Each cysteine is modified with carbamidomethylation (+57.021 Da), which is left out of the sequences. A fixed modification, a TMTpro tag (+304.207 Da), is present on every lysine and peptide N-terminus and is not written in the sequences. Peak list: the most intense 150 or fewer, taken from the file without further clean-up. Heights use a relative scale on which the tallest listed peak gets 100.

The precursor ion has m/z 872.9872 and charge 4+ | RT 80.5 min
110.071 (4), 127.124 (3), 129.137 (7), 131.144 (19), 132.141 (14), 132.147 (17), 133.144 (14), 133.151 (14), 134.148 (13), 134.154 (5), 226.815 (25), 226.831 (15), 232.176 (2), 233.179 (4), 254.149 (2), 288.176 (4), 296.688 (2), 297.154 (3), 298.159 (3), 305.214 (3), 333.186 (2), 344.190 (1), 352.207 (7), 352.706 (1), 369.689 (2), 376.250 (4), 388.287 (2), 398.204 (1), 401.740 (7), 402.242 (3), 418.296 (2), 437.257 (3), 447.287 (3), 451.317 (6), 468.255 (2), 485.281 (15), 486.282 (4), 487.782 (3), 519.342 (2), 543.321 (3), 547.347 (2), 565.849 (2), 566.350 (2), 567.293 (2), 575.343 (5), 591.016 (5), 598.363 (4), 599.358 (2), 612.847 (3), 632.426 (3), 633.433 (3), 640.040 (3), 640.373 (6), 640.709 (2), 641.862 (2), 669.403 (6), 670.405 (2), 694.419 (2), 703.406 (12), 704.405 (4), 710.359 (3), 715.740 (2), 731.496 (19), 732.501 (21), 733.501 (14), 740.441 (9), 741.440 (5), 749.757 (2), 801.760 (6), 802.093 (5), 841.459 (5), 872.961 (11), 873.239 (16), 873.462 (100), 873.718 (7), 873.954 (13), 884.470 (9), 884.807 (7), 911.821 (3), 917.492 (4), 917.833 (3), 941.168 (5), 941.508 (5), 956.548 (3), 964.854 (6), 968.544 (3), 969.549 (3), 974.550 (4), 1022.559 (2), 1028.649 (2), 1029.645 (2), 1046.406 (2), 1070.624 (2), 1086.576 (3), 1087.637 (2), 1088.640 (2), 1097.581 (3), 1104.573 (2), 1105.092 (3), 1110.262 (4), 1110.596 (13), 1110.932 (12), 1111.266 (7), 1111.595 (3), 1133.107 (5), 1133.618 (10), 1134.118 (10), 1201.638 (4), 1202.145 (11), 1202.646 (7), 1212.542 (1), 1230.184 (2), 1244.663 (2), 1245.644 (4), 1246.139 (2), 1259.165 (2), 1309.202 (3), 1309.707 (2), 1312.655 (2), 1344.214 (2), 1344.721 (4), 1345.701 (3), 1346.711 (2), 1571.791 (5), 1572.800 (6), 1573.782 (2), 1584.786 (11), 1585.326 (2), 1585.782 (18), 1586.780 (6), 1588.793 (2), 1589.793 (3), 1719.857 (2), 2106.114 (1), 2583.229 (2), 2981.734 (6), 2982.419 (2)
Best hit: AAQQVATLHGGKFPETFEEVAALPGVGR
How sure: 0.99
Other candidates: none
Modifications: only the fixed ones; Molecular formula: C145[13C]14H252N38[15N]4O45; Matched intensity: 38%; Cleavages seen: 19 of 27; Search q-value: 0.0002; Measured neutral mass: 3487.920 Da; Stretches of unproven order: A6-T7, G10-K12, P14-E15, E19-V20, P24-V26, G27-R28
Labelled peaks:
110.071 imm. H
127.124 reporter
129.137 reporter
131.144 reporter
132.141 reporter
132.147 reporter
133.144 reporter
133.151 reporter
134.148 reporter
134.154 reporter
254.149 internal PGV
305.214 whole tag
376.250 b1+
447.287 b2+
468.255 y5-NH3+
485.281 y5+
486.282 y5+ isotope
547.347 a3+
575.343 b3+
591.016 b12+++
598.363 y6+
612.847 b9++
640.040 b13+++
640.373 b13+++ isotope
640.709 b13+++ 2nd isotope
669.403 y7+
670.405 y7+ isotope
694.419 internal GGKF
703.406 b4+
704.405 b4+ isotope
740.441 y8+
741.440 y8+ isotope
956.548 b7-H2O+
968.544 y10+
969.549 y10+ isotope
974.550 b7+
1070.624 b8-NH3+
1086.576 b26+++
1087.637 b8+
1088.640 b8+ isotope
1097.581 y11+
1133.107 y19++
1133.618 y19++ isotope
1134.118 y19++ 2nd isotope
1201.638 y20++
1202.145 y20++ isotope
1202.646 y20++ 2nd isotope
1244.663 y12+
1344.214 y23++
1344.721 y23++ isotope
1345.701 y13+
1346.711 y13+ isotope
1571.791 y15+
1572.800 y15+ isotope

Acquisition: Proteolysis: trypsin. Spectra from Orbitrap Fusion Lumos.